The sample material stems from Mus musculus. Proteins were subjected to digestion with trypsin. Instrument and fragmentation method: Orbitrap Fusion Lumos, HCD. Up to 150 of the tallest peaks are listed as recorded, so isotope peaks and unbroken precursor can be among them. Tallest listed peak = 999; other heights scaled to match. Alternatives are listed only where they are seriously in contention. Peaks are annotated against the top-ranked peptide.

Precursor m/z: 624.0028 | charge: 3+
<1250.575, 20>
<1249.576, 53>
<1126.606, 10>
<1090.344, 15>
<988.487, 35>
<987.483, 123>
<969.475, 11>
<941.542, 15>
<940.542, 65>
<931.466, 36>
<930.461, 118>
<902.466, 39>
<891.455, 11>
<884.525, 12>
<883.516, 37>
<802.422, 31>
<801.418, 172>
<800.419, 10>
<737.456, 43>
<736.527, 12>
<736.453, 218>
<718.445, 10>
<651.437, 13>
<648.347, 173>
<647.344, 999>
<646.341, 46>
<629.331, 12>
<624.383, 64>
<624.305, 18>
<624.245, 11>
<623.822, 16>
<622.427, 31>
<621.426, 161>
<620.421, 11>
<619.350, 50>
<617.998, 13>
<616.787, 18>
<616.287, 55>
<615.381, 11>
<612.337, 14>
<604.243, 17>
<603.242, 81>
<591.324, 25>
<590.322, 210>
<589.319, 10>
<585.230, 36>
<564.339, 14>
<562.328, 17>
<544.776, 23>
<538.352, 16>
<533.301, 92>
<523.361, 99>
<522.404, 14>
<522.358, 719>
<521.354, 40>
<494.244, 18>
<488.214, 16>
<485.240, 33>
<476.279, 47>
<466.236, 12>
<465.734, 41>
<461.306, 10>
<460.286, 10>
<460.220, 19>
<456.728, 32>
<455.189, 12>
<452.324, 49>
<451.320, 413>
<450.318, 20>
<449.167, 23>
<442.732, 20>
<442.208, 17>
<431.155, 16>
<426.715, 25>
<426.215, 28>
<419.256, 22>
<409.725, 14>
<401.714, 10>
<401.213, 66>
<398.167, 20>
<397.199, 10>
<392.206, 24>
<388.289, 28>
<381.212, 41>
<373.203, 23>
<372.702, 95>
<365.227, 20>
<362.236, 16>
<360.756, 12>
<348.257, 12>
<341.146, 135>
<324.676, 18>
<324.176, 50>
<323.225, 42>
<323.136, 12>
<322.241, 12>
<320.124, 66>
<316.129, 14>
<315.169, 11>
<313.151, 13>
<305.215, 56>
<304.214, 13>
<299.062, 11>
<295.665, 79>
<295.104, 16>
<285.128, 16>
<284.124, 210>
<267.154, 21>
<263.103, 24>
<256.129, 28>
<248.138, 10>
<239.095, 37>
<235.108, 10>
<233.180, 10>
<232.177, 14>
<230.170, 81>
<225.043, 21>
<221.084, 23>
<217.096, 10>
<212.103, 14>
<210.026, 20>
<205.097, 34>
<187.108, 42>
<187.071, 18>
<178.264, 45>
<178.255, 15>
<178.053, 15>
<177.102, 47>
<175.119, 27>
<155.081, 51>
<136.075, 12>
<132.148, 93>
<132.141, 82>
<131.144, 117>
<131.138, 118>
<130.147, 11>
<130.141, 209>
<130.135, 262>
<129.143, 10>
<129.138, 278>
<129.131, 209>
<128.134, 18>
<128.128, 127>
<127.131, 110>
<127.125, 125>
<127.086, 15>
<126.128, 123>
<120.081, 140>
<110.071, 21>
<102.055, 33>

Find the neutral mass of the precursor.
1868.987 Da [(m/z − 1.00728) × 3].

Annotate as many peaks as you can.
y1+	451.320
y2+	522.358
y3+	621.426
y4+	736.453
y5+	883.516
y6+	940.542
y8+	1126.606
y9++	612.337
b1+	362.236
b2+	419.256
b3+	476.279
b4+	533.301
b5+	590.322
b6+	647.344
b8+	801.418
b9+	930.461
b10+	987.483
b12+	1249.576
y4-H2O+	718.445
b6-H2O+	629.331
b10-H2O+	969.475
a5+	562.328
a6+	619.350
a9+	902.466
p-H2O+++	617.998
int(GP-CO)	127.086
int(GP)	155.081
int(GF-CO)	177.102
int(GE)	187.071
int(GF)	205.097
int(GGP)	212.103
int(FD-CO)	235.108
int(FD)	263.103
int(PGE)	284.124
int(GFD)	320.124
int(GPGE)	341.146
int(EGFD)	449.167
int(PGEGF)	488.214
int(PGEGFD)	603.242
imm E	102.055
imm F	120.081
intact tag	305.215
reporter	126.128
reporter	127.125
reporter	127.131
reporter	128.128
reporter	128.134
reporter	129.131
reporter	129.138
reporter	129.143
reporter	130.135
reporter	130.141
reporter	130.147
reporter	131.138
reporter	131.144
reporter	132.141
reporter	132.148
int(PGE) iso1	285.128
y1+ iso1	452.324
y2+ iso1	523.361
b5+ iso1	591.324
int(PGEGFD) iso1	604.243
y3+ iso1	622.427
b6+ iso1	648.347
y4+ iso1	737.456
b8+ iso1	802.422
y5+ iso1	884.525
b9+ iso1	931.466
y6+ iso1	941.542
b10+ iso1	988.487
b12+ iso1	1250.575

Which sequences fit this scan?
[+304.2071]-GGGGGGPGEGFDVAK[+304.2071] (prob. 0.99)

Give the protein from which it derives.
Developmentally-regulated GTP-binding protein 1 (Drg1, P32233), residues 47 to 61.

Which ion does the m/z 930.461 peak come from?
The m/z 930.461 peak is b9+, meaning the first 9 residues (GGGGGGPGE), charge 1+.